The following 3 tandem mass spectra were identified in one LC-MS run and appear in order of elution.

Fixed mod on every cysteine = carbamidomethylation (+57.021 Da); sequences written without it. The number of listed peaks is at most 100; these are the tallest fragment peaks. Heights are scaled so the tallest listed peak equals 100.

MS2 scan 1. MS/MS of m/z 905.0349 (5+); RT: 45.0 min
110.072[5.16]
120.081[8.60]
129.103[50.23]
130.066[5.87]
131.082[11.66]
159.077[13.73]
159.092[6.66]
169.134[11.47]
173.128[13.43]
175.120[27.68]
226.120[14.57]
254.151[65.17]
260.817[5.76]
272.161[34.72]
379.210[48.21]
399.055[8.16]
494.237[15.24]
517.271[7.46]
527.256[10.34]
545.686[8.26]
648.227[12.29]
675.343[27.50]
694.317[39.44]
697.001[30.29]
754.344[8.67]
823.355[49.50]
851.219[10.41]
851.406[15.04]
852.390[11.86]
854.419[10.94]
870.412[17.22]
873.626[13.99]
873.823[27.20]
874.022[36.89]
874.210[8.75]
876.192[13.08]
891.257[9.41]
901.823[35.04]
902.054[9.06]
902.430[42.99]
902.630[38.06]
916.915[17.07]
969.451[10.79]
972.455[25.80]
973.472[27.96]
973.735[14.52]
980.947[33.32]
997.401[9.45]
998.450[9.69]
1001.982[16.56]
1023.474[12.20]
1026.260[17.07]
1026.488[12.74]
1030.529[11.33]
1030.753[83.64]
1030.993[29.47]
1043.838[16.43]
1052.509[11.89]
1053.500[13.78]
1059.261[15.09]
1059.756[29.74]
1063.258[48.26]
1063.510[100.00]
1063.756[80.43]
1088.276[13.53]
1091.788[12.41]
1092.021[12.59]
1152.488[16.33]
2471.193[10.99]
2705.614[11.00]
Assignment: ASLMNDDFEKIKNWQKEAFHKQMMGGFKETKEAEDGFR
Assignment confidence: probable, 90%
Precursor mass error: +0.7 ppm
Protein's organism: Homo sapiens
Interpreted peaks: 254.151 [b3-H2O], 823.355 [y7], 379.210 [y3], 902.430 [b15-NH3++], 694.317 [y6], 272.161 [b3], 980.947 [y17++], 697.001 [y18+++], 1030.993 [b17-NH3++], 175.120 [y1], 916.915 [y16++], 1043.838 [y26+++], 494.237 [y4], 851.406 [y15++], 159.077 [b2], 1052.509 [y9], 131.082 [a2], 854.419 [b21+++], 120.081 [F immonium], 159.092 [W immonium], 110.072 [H immonium]

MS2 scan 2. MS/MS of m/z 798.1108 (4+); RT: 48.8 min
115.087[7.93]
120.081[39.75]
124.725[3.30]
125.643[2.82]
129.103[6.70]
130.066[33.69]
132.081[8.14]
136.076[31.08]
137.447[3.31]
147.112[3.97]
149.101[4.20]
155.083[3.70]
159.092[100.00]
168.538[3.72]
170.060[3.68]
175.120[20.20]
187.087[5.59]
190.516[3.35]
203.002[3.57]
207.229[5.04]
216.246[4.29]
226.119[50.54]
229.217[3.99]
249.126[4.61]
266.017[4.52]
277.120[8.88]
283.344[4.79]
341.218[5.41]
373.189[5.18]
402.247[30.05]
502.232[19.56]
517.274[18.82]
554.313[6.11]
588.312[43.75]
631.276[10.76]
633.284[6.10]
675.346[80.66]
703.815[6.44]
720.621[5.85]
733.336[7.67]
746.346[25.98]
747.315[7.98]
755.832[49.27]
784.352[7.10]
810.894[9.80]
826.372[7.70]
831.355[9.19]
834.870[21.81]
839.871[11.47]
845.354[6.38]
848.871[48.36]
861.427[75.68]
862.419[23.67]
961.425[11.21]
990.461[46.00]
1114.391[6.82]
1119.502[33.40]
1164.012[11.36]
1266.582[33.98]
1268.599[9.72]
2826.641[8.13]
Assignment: (+42.01)-WFRANHGPGMAMNWPQFEEWSADLNR
Assignment confidence: probable, 90%
Precursor mass error: +0.2 ppm
Protein's organism: Homo sapiens
Interpreted peaks: 159.092 [W immonium], 675.346 [y6], 861.427 [y7], 226.119 [int. PQ], 990.461 [y8], 588.312 [y5], 120.081 [F immonium], 1266.582 [y10], 1119.502 [y9], 402.247 [y3], 746.346 [y12++], 175.120 [y1], 502.232 [int. PQFE], 517.274 [y4], 631.276 [int. PQFEE], 277.120 [int. FE], 373.189 [int. PQF], 249.126 [int. FE-CO], 155.083 [int. GP]

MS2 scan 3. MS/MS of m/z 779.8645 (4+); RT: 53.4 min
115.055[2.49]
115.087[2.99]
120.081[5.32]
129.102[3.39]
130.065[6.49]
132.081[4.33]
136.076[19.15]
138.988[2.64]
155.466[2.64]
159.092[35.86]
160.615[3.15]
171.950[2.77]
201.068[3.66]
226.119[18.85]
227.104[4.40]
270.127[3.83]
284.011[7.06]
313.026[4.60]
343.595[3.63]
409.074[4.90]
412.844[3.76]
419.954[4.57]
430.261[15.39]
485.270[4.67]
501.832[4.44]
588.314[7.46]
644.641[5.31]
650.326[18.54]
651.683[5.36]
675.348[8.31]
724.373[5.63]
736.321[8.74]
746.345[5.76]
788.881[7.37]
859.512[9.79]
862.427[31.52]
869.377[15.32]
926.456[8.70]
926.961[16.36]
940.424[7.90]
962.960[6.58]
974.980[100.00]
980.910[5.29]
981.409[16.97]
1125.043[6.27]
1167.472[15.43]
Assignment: ANHGPGMAMNWPQFEEWSADLNRTLSR picked at isotope +1
Assignment confidence: probable, 90%
Protein's organism: Homo sapiens
Interpreted peaks: 974.980 [y16++], 159.092 [W immonium], 862.427 [y14++], 226.119 [int. PQ], 650.326 [y16+++], 981.409 [b10], 926.961 [y15++ 13C], 1167.472 [b11], 430.261 [y7++], 859.512 [y7], 736.321 [b8], 926.456 [y15++], 788.881 [y13++], 1125.043 [y18++], 724.373 [y12++], 120.081 [F immonium]

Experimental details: Organism: Homo sapiens. Peptides were produced with trypsin as the protease. Which fragmentation method? HCD.